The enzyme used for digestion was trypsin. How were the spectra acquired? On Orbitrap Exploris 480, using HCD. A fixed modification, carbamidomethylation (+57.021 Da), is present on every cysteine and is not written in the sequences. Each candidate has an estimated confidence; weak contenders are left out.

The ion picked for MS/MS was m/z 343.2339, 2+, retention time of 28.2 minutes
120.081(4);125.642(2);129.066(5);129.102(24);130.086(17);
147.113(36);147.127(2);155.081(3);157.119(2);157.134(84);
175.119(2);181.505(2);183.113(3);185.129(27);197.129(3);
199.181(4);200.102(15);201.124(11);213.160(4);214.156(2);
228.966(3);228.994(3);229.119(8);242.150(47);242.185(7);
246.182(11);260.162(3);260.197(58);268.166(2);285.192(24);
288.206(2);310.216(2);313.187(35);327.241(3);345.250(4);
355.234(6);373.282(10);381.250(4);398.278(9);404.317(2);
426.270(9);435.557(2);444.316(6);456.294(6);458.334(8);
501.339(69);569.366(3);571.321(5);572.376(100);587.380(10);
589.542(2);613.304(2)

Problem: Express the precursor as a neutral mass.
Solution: Mass (neutral) 684.453 Da, computed as (m/z − 1.00728) × 2.

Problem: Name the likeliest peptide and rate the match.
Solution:
  LAGAILK (prob. 0.99)

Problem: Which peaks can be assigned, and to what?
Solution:
147.11,y1
260.20,y2
373.28,y3
444.32,y4
501.34,y5
572.38,y6
185.13,b2
242.15,b3
313.19,b4
426.27,b5
129.10,y1-H2O
130.09,y1-NH3
242.19,y2-H2O
157.13,a2
214.16,a3
285.19,a4
398.28,a5
129.07,int. AG
200.10,int. AGA
355.23,int. GAIL

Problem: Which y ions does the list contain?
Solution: y1, y2, y3, y4, y5 and y6.